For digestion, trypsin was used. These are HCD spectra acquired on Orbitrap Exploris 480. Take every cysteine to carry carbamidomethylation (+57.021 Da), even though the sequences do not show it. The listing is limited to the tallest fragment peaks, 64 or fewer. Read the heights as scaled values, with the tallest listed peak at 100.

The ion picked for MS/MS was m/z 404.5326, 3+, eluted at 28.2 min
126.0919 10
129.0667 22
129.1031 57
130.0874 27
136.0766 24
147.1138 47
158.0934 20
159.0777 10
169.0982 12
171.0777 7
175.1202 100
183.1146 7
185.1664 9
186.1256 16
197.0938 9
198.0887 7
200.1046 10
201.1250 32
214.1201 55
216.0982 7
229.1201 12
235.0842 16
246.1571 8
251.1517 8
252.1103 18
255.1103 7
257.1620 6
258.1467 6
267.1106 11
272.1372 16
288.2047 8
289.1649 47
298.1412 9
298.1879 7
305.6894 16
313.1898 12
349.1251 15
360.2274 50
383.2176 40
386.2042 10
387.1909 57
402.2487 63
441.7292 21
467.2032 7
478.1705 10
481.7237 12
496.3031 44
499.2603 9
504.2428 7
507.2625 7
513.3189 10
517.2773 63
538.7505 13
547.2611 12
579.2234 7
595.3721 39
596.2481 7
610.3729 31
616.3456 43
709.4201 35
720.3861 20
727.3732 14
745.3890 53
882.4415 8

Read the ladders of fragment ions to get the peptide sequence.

The uncharged mass of the precursor at m/z 404.5326 (3+) is 1210.576 Da.

From a start of water plus a proton (19.018), the y ions read from the C-terminal end:
y1 175.1202: +156.1024 = R
y2 289.1649: +114.0447 = N
y3 402.2487: +113.0838 = L/I
y4 517.2773: +115.0286 = D
y5 616.3456: +99.0683 = V
y6 745.3890: +129.0434 = E
y7 882.4415: +137.0525 = H
Beyond the last y ion, up to the whole peptide (MH+): 329.14 = a gap (residues unknown)

b series | from N-terminus | start H+ (1.007):
b2 216.0982: +215.0909 = a gap that may be N + T, or Q + S (this step gives no order)
b4 467.2032: +251.1050 = a gap that may be H + N (this step gives no order)
b5 596.2481: +129.0449 = E

Between the cleavages of b 216.0982 and y 882.4415, by the precursor mass: 114.05 = N

The steps fix (215.0909 Da)NHEVDLNR, where a mass stands for residues that they leave open. Read L as L or I.

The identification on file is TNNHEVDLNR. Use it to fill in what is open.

215.0909 = TN (calculated 215.091)
The peptide's calculated mass is 1210.569 Da.

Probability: 99%
Fragment ions: 175.1202 y1; 289.1649 y2; 402.2487 y3; 517.2773 y4; 616.3456 y5; 745.3890 y6; 882.4415 y7; 441.7292 y7++; 216.0982 b2; 467.2032 b4; 596.2481 b5; 158.0934 y1-NH3; 272.1372 y2-NH3; 499.2603 y4-H2O; 727.3732 y6-H2O; 547.2611 y9-NH3++; 198.0887 b2-H2O; 579.2234 b5-NH3
Looks chimeric with: VNVIHAR, charge 2, m/z 404.75; its peaks: 214.1201 b2; 246.1571 y2; 313.1898 b3; 383.2176 y3; 496.3031 y4; 595.3721 y5; 709.4201 y6